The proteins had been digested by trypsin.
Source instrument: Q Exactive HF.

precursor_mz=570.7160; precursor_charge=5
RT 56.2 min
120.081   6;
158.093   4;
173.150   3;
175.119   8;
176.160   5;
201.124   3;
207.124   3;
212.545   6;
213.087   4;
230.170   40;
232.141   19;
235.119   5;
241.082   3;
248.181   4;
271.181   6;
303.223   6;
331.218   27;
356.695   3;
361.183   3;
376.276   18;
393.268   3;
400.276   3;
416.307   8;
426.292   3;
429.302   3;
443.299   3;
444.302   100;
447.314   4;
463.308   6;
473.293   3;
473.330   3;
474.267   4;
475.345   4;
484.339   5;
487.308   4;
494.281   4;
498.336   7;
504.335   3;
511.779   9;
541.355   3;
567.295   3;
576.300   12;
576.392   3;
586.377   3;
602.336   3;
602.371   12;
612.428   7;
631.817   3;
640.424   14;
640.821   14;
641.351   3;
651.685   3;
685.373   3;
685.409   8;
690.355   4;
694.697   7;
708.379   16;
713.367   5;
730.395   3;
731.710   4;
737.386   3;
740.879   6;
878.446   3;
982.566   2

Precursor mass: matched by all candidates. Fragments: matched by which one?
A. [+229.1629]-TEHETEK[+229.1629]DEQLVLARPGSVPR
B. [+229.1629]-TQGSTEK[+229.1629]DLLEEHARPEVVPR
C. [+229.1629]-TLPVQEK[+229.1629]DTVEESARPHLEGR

Final answer: C, [+229.1629]-TLPVQEK[+229.1629]DTVEESARPHLEGR. Counting the matched b and y ions gives 3 for A, 2 for B and 18 for C.

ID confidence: confident, 99%
Assigned peaks: 158.093 = y1-NH3; 175.119 = y1; 201.124 = internal TV; 207.124 = internal PH-CO; 230.170 = tag ion; 232.141 = y2; 235.119 = internal PH; 303.223 = a1; 331.218 = b1; 361.183 = y3; 416.307 = a2; 426.292 = b2-H2O; 444.302 = b2; 473.293 = internal K[+229.1629]D; 474.267 = y4; 487.308 = internal EK[+229.1629]; 511.779 = y9++; 541.355 = b3; 567.295 = y10-H2O++; 576.300 = y10++; 602.336 = internal EK[+229.1629]D; 612.428 = a4; 631.817 = y11-H2O++; 640.424 = b4; 640.821 = y11++; 651.685 = y15+++; 685.409 = b8++; 690.355 = y12++; 694.697 = y16+++; 708.379 = y6; 730.395 = internal QEK[+229.1629]D; 737.386 = y17+++; 740.879 = y13++